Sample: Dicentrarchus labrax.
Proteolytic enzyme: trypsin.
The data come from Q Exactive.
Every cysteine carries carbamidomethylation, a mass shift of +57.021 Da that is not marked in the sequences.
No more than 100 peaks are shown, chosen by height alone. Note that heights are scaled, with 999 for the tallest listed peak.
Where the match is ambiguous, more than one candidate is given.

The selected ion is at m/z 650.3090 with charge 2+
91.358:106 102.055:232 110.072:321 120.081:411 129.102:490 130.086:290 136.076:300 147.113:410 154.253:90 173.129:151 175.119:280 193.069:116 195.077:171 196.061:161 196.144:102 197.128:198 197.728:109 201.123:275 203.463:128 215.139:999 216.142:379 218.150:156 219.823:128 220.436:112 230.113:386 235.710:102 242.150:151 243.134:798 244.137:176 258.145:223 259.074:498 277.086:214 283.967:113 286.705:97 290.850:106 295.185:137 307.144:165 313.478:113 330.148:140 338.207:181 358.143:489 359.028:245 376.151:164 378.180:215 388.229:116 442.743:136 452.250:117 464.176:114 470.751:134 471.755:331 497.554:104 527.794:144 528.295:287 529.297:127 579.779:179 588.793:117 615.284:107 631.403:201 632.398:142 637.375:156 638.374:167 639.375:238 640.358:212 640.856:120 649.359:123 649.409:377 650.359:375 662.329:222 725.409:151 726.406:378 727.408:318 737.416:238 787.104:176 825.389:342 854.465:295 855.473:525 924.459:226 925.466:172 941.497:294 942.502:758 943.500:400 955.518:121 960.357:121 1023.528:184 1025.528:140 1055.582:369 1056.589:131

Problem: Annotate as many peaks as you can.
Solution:
147.113	y1
307.144	y2
378.180	y3
662.329	y6
825.389	y7
924.459	y8
1023.528	y9
277.086	b2
376.151	b3
129.102	y1-H2O
130.086	y1-NH3
259.074	b2-H2O
358.143	b3-H2O
102.055	a1
136.076	imm(Y)
925.466	y8+i

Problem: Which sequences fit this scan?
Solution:
#1 EM(+15.99)VVYGNIACK: 99%

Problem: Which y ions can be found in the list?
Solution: y1, y2, y3, y6, y7, y8 and y9.

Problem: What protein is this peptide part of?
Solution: Formimidoyltransferase-cyclodeaminase (ftcd, A0A8C4H032), residues 472 to 482.